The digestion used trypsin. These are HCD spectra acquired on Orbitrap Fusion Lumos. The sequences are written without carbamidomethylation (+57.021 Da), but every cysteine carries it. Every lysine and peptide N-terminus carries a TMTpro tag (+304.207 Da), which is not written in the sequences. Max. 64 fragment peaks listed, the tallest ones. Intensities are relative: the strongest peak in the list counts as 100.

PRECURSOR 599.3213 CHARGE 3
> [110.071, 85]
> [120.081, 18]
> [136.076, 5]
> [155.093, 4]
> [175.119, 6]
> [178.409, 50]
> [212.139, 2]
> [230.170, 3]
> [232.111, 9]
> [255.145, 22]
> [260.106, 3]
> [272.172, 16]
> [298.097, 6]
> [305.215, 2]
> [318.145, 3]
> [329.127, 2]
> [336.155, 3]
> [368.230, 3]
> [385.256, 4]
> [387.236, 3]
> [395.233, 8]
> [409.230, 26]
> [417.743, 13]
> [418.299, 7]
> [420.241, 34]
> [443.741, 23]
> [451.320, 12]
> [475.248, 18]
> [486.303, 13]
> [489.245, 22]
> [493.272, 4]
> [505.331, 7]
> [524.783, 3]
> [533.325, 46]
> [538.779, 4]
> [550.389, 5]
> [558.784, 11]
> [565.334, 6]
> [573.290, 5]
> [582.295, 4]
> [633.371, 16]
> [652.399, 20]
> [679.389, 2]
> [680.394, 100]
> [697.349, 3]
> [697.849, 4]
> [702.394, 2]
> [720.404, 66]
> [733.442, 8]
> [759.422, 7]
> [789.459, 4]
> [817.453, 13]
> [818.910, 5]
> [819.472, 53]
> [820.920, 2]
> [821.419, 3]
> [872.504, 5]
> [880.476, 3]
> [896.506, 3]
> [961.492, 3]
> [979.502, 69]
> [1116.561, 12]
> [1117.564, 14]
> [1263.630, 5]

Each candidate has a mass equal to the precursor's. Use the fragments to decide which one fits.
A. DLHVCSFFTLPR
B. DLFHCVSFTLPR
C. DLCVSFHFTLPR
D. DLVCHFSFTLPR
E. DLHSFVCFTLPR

Answer: B, DLFHCVSFTLPR. Matched ions (b and y): 9 for A, 19 for B, 9 for C, 11 for D and 9 for E.

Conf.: 99%
Identified fragments:
Imm-H	110.07
Imm-F	120.08
y1	175.12
CV-CO internal	232.11
y2-NH3	255.15
CV internal	260.11
y2	272.17
HC internal	298.10
tag ion	305.22
SFT-H2O internal	318.15
SFT internal	336.16
y3-NH3	368.23
y3	385.26
b4^2+	409.23
b1	420.24
y4	486.30
b5^2+	489.25
a2	505.33
b2	533.33
b6^2+	538.78
y9^2+	558.78
b7-H2O^2+	573.29
b7^2+	582.30
y5	633.37
a3	652.40
b3	680.39
b9-H2O^2+	697.35
b9-H2O^2+ M+1	697.85
y6-H2O	702.39
y6	720.40
a4	789.46
b4	817.45
y7	819.47
y8-H2O	961.49
y8	979.50
y9	1116.56
y9 M+1	1117.56
y10	1263.63